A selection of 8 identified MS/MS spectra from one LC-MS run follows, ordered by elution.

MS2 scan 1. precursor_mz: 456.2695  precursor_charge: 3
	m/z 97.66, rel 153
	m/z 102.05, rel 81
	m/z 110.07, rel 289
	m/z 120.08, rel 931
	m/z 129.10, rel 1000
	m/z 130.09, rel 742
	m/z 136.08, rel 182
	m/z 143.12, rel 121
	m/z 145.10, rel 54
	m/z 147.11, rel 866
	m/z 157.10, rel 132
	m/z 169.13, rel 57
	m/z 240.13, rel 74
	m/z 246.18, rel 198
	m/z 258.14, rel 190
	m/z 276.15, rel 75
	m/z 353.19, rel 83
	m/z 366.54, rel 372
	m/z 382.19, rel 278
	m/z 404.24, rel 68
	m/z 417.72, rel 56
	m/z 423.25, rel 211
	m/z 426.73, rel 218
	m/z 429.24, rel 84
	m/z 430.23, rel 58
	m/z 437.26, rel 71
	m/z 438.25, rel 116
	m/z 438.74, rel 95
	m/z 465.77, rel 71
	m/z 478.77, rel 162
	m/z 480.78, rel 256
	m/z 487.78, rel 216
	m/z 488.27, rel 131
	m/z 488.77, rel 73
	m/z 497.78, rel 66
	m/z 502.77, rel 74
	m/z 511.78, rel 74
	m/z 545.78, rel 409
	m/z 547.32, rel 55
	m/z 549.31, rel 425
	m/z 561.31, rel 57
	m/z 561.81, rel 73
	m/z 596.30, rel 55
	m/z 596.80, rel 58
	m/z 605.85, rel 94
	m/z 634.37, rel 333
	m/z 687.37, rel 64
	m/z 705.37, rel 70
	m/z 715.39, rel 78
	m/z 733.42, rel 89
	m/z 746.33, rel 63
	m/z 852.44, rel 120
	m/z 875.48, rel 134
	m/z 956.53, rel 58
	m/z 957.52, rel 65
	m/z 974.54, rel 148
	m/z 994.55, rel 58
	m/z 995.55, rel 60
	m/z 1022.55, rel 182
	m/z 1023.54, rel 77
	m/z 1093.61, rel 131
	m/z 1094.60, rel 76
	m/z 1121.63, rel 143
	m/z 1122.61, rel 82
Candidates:
1) VGLHARPAATFVK, probability 99%
Identified fragments: 110.07 [immonium H], 120.08 [immonium F], 129.10 [a2], 130.09 [y1-NH3], 147.11 [y1], 157.10 [b2], 240.13 [PAA internal], 246.18 [y2], 366.54 [y10³⁺], 404.24 [y11³⁺], 423.25 [y12³⁺], 437.26 [b9²⁺], 478.77 [b10-H2O²⁺], 480.78 [y9²⁺], 487.78 [b10²⁺], 547.32 [y5-H2O], 549.31 [y10²⁺], 561.31 [b11²⁺], 561.81 [b11²⁺ M+1], 605.85 [y11²⁺], 634.37 [b6], 733.42 [y7], 956.53 [b10-H2O], 957.52 [b10-NH3], 974.54 [b10], 1121.63 [b11]

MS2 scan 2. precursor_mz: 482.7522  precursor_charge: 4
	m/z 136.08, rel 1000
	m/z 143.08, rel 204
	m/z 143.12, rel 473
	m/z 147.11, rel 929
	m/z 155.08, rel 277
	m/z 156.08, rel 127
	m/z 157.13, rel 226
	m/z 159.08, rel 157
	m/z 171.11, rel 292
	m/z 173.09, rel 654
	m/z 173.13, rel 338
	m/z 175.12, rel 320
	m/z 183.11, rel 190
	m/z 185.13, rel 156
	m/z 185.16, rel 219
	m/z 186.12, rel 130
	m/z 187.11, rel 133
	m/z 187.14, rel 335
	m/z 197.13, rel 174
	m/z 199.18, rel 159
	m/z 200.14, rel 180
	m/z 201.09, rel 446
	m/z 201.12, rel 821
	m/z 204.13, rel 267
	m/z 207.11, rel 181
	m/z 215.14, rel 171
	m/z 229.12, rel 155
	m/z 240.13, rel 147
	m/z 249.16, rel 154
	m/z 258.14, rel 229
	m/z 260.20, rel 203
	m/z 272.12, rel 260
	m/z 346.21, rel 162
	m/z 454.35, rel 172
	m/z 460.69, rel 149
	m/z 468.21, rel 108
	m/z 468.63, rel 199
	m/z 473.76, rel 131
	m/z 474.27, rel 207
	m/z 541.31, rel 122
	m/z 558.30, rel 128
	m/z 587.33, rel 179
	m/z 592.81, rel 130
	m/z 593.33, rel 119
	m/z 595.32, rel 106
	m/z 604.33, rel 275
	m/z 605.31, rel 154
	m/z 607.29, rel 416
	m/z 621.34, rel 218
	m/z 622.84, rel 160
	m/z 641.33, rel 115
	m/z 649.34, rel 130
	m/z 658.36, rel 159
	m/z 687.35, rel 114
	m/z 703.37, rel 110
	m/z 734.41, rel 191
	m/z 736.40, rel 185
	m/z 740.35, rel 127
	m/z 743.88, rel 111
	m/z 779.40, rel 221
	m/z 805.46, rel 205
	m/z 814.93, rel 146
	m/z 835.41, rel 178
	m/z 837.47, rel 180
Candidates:
1) VAEAAATKDEHALFQAQK, probability 99%
Identified fragments: 143.12 [a2], 147.11 [y1], 171.11 [b2], 258.14 [y2-NH3], 272.12 [AEA internal], 346.21 [y3], 474.27 [y4], 621.34 [y5], 649.34 [y11-NH3²⁺], 734.41 [y6], 743.88 [y13²⁺], 779.40 [y14²⁺], 805.46 [y7], 814.93 [y15²⁺]

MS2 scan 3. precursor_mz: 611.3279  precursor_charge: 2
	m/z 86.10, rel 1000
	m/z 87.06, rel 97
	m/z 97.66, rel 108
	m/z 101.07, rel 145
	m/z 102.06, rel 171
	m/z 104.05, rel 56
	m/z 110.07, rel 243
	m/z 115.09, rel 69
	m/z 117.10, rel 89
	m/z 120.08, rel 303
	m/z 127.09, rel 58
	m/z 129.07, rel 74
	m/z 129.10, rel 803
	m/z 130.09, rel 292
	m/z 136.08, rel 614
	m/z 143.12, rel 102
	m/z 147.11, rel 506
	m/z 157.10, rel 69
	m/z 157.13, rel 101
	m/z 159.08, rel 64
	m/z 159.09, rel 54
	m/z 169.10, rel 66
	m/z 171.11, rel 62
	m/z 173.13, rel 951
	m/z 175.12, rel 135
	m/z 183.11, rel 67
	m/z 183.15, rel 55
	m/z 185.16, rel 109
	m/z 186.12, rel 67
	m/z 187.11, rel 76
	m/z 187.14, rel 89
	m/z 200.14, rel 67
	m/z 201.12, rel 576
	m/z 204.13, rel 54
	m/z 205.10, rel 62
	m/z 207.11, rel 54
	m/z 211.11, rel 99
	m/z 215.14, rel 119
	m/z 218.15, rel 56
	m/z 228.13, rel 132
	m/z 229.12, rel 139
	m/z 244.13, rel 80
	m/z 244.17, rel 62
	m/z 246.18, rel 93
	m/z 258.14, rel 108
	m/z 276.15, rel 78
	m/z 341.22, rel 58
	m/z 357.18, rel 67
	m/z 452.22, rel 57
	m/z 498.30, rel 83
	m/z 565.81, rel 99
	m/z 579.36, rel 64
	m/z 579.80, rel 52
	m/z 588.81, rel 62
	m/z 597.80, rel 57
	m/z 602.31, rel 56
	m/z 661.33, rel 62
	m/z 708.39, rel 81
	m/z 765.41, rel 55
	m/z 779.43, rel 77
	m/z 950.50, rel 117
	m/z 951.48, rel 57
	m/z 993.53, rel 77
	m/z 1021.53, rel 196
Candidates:
1) SLAGNAEYAVVK, probability 99%
Identified fragments: 86.10 [immonium L/I], 87.06 [immonium N], 101.07 [AG-CO internal], 102.06 [immonium E], 129.07 [AG internal], 129.10 [y1-H2O], 130.09 [y1-NH3], 136.08 [immonium Y], 143.12 [AV-CO internal], 147.11 [y1], 171.11 [AV internal], 173.13 [a2], 183.11 [b2-H2O], 201.12 [b2], 244.17 [a3], 246.18 [y2], 602.31 [parent-H2O²⁺], 708.39 [y6], 779.43 [y7], 950.50 [y9], 1021.53 [y10]

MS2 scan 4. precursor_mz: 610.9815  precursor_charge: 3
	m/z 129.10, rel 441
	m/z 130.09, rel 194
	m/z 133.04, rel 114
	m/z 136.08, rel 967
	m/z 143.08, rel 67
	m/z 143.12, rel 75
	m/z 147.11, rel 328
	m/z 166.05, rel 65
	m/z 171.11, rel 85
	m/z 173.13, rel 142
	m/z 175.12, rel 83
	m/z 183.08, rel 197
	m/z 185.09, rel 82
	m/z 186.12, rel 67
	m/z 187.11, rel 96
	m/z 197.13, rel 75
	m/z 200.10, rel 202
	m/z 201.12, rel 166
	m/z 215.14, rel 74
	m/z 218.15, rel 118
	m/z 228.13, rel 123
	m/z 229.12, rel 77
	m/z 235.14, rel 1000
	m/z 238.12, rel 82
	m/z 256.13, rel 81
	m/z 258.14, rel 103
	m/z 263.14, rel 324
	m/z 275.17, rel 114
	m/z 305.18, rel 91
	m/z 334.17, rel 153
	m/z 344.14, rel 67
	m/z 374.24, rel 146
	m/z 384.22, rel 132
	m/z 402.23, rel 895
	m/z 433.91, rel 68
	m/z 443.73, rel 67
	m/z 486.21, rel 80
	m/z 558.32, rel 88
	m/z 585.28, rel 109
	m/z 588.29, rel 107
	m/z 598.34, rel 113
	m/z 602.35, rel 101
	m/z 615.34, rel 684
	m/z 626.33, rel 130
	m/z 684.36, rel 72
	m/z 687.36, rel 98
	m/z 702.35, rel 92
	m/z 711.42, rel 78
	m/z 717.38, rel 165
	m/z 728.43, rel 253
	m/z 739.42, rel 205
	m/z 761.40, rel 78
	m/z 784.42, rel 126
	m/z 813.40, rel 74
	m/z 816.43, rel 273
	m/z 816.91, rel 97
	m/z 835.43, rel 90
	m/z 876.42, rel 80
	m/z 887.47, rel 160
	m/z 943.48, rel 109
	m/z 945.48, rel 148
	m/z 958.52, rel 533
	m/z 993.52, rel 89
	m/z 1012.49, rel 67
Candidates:
1) AQGGRGVLM(ox)GC(cam)IGGVPSAK, probability 99%
Identified fragments: 129.10 [y1-H2O], 130.09 [y1-NH3], 133.04 [immonium C(cam)], 147.11 [y1], 183.08 [b2-NH3], 200.10 [b2], 201.12 [y2-NH3], 218.15 [y2], 228.13 [IGG internal], 238.12 [PSA-H2O internal], 256.13 [PSA internal], 305.18 [y3], 384.22 [y4-H2O], 402.23 [y4], 443.73 [b9²⁺], 558.32 [y6], 598.34 [a7], 615.34 [y7], 626.33 [b7], 711.42 [a8], 728.43 [y8], 739.42 [b8], 784.42 [y17-CH4SO²⁺], 816.43 [y17²⁺], 943.48 [b10], 945.48 [y10]

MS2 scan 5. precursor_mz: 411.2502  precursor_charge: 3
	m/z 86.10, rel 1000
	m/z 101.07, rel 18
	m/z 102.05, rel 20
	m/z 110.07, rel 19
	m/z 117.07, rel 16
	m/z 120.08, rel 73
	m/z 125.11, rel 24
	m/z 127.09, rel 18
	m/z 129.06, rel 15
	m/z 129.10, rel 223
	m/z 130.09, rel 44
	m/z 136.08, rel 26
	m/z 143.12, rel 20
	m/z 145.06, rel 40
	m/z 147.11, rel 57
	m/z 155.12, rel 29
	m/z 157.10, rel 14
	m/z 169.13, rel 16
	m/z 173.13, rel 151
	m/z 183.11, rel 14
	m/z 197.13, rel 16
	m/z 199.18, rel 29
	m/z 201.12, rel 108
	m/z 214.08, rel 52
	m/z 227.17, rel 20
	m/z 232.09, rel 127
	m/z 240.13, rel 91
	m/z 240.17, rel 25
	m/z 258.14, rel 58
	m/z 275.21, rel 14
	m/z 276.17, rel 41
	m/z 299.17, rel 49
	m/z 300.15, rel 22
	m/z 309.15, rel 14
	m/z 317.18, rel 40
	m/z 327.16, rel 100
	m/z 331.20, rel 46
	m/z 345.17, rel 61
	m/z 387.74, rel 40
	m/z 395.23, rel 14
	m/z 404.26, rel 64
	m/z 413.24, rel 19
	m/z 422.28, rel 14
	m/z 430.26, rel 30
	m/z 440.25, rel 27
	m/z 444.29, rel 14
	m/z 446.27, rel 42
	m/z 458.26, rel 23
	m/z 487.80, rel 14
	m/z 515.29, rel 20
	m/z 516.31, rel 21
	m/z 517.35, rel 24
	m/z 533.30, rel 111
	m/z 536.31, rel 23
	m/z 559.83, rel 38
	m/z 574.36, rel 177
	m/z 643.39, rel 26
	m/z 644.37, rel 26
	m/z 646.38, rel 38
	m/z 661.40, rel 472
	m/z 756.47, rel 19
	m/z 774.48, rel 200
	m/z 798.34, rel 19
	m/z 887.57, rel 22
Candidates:
1) LSGSLLSGITRK, probability 99%
Identified fragments: 86.10 [immonium L/I], 117.07 [SG-CO internal], 129.10 [y1-H2O], 130.09 [y1-NH3], 145.06 [SG internal], 147.11 [y1], 173.13 [a2], 183.11 [b2-H2O], 199.18 [LL-CO internal], 201.12 [b2], 214.08 [SGS-H2O internal], 227.17 [LL internal], 232.09 [SGS internal], 240.13 [b3-H2O], 258.14 [b3], 317.18 [a4], 327.16 [b4-H2O], 331.20 [y6²⁺], 345.17 [b4], 387.74 [y7²⁺], 404.26 [y3], 430.26 [a5], 440.25 [b5-H2O], 444.29 [y8²⁺], 458.26 [b5], 487.80 [y9²⁺], 516.31 [y10²⁺], 517.35 [y4], 559.83 [y11²⁺], 574.36 [y5], 643.39 [y6-H2O], 644.37 [y6-NH3], 661.40 [y6], 756.47 [y7-H2O], 774.48 [y7], 887.57 [y8]

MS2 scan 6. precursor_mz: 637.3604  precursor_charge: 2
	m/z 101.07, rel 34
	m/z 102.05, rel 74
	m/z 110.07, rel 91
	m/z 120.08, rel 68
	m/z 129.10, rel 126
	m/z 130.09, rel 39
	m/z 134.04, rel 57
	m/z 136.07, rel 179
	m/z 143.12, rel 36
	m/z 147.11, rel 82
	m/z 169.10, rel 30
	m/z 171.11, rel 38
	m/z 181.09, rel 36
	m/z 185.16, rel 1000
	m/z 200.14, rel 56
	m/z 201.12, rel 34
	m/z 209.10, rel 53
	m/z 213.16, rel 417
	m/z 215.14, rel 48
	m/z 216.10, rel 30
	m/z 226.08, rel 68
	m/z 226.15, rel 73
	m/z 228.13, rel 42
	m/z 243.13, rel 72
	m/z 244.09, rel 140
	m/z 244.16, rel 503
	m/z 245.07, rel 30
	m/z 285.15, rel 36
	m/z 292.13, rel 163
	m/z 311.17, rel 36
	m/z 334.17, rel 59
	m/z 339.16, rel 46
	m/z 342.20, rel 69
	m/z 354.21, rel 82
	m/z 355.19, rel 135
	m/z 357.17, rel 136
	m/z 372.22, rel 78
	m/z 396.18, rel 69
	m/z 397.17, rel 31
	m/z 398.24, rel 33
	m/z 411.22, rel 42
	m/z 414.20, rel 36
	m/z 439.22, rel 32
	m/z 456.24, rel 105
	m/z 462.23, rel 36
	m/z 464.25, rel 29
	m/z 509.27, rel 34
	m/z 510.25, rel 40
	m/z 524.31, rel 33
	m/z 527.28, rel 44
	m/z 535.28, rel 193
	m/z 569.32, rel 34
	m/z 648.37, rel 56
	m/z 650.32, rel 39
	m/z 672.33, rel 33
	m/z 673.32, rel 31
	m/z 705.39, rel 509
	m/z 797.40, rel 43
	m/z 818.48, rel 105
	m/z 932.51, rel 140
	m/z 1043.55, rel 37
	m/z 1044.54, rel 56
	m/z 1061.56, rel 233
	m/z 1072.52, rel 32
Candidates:
1) VIENIGIYQPK, probability 99%
Identified fragments: 101.07 [immonium Q], 102.05 [immonium E], 129.10 [y1-H2O], 130.09 [y1-NH3], 136.07 [immonium Y], 143.12 [IG-CO internal], 147.11 [y1], 171.11 [IG internal], 185.16 [a2], 200.14 [NI-CO internal], 213.16 [b2], 215.14 [IE-CO internal], 216.10 [EN-CO internal], 226.08 [EN-H2O internal], 226.15 [y2-H2O], 228.13 [NI internal], 243.13 [IE internal], 244.09 [EN internal], 244.16 [y2], 285.15 [NIG internal], 292.13 [YQ internal], 334.17 [GIY internal], 339.16 [IEN-H2O internal], 342.20 [b3], 354.21 [y3-H2O], 355.19 [y3-NH3], 357.17 [IEN internal], 372.22 [y3], 398.24 [NIGI internal], 414.20 [ENIG internal], 439.22 [b4-NH3], 456.24 [b4], 462.23 [GIYQ internal], 535.28 [y4], 569.32 [b5], 648.37 [y5], 705.39 [y6], 932.51 [y8], 1043.55 [y9-H2O], 1044.54 [y9-NH3], 1061.56 [y9]

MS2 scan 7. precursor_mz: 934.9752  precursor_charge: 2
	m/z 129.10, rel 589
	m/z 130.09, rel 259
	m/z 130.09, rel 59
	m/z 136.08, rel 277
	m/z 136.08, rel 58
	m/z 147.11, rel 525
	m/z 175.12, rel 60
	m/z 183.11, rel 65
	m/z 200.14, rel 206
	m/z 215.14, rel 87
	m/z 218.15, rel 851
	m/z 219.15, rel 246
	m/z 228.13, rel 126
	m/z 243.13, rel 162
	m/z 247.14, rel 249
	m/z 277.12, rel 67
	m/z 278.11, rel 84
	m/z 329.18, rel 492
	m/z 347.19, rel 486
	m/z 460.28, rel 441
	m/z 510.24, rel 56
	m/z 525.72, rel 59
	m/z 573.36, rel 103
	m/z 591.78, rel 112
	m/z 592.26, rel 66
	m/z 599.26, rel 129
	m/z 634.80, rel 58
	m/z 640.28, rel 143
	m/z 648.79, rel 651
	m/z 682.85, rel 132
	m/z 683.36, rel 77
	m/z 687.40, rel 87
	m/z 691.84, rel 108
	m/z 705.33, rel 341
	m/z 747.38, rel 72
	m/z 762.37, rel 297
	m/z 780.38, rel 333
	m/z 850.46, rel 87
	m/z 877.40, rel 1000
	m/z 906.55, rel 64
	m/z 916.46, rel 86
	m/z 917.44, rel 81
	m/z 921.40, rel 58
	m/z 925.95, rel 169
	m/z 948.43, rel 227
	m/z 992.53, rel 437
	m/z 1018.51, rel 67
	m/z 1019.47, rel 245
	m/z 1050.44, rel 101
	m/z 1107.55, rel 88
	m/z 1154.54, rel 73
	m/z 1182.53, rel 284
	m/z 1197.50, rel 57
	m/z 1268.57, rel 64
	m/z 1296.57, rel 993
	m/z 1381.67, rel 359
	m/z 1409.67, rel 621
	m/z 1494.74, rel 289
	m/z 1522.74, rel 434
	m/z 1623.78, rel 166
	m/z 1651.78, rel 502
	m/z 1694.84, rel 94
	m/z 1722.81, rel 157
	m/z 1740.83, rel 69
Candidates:
1) VFEETRDAAYNIIEAK, probability 99%
Identified fragments: 129.10 [y1-H2O], 130.09 [y1-NH3], 136.08 [immonium Y], 147.11 [y1], 200.14 [y2-H2O], 215.14 [IE-CO internal], 218.15 [y2], 219.15 [a2], 228.13 [NI internal], 243.13 [IE internal], 247.14 [b2], 277.12 [FE internal], 278.11 [YN internal], 329.18 [y3-H2O], 347.19 [y3], 460.28 [y4], 510.24 [b9²⁺], 573.36 [y5], 591.78 [b10²⁺], 640.28 [b11-NH3²⁺], 648.79 [b11²⁺], 682.85 [y12²⁺], 687.40 [y6], 705.33 [b12²⁺], 747.38 [y13²⁺], 762.37 [b6], 850.46 [y7], 877.40 [b7], 925.95 [parent-H2O²⁺], 948.43 [b8], 992.53 [y9], 1019.47 [b9], 1107.55 [y10], 1154.54 [a10], 1182.53 [b10], 1296.57 [b11], 1381.67 [a12], 1409.67 [b12], 1522.74 [b13], 1623.78 [a14], 1651.78 [b14], 1722.81 [b15]

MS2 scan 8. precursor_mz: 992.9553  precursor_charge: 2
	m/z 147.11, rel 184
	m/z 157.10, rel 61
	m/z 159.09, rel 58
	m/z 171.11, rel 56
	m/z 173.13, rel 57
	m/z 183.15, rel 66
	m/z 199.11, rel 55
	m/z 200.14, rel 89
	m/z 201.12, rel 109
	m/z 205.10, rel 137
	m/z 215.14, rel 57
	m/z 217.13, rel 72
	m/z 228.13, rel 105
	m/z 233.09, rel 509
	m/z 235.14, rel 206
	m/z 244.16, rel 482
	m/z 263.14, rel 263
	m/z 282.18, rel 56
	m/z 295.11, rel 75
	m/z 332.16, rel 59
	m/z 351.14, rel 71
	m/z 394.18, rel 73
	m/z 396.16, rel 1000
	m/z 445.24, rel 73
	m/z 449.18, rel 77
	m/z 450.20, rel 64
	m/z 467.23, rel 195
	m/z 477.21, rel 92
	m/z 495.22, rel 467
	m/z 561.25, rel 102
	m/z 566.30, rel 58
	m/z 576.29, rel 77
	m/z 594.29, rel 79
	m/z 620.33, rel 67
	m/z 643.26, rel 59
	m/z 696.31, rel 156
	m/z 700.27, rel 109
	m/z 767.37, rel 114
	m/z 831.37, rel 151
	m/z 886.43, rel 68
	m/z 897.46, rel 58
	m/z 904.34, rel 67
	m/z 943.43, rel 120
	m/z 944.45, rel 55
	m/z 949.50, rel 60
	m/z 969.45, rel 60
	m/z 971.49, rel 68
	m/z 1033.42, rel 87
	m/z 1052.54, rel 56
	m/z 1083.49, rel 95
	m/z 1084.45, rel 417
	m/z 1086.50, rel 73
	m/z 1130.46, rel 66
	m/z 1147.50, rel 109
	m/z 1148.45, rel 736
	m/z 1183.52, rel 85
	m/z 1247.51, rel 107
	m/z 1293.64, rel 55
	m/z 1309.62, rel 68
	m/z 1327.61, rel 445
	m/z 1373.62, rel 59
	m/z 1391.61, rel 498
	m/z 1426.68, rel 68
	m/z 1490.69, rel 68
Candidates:
1) TMYVVPFGM(ox)GPLDSDDPK, probability 99%
Identified fragments: 147.11 [y1], 205.10 [a2], 233.09 [b2], 235.14 [YV-CO internal], 244.16 [y2], 263.14 [YV internal], 295.11 [MY internal], 394.18 [MYV internal], 396.16 [b3], 467.23 [a4], 477.21 [b4-H2O], 495.22 [b4], 561.25 [y5], 566.30 [a5], 576.29 [b5-H2O], 594.29 [b5], 696.31 [y13²⁺], 943.43 [y9], 1083.49 [y11-CH4SO], 1130.46 [y11-NH3], 1147.50 [y11], 1309.62 [b12], 1327.61 [y13-CH4SO], 1391.61 [y13], 1426.68 [y14-CH4SO], 1490.69 [y14]

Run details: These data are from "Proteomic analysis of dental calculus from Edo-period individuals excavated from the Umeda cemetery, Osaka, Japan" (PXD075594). Sample details: organism: Homo sapiens; material: dental calculus (archaeological). Protein digestion was performed with trypsin. Instrument = Q Exactive Plus; fragmentation = HCD.